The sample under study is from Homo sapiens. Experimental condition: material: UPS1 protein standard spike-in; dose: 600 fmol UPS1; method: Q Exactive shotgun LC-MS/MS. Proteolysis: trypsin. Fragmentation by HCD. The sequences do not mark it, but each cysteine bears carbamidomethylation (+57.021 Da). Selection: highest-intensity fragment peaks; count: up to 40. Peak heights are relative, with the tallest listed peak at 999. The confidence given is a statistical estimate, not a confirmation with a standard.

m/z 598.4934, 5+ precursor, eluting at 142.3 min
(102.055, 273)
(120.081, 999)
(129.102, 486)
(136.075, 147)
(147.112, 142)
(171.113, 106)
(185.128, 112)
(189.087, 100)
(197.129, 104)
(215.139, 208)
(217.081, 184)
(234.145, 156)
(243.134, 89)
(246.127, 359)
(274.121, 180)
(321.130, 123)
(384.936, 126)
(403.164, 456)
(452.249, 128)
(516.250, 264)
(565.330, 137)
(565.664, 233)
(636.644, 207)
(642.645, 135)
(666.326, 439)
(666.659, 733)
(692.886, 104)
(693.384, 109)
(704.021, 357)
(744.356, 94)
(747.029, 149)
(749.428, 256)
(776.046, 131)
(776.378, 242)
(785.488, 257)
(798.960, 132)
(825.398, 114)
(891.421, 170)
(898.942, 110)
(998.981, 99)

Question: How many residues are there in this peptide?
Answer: 24 residues long.

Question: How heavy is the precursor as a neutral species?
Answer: From (m/z − 1.00728) × 5 we get 2987.431 Da.

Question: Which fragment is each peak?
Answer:
y1 +K 147.112
y2 +S 234.145
y4 +AF 452.249
y6 +YE 744.356
y7 +F 891.421
y14(2+) 898.942
y15(3+) +E 642.645
y16(2+) +A 998.981
y16(3+) 666.326
y17(3+) +L 704.021
y18(3+) +E 747.029
y19(3+) +S 776.046
b2 +CL 274.121
b3 +E 403.164
b4 +L 516.250
y1-H2O 129.102
a2 246.127
int LA 185.128
int SE-CO 189.087
int LE-CO 215.139
int SE 217.081
int LE 243.134
immonium E 102.055
immonium F 120.081
immonium Y 136.075
y16(3+) isotope 666.659
y19(3+) isotope 776.378

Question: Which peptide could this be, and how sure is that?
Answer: CLELFSELAEDKENYKKFYEAFSK
Estimated probability: 99%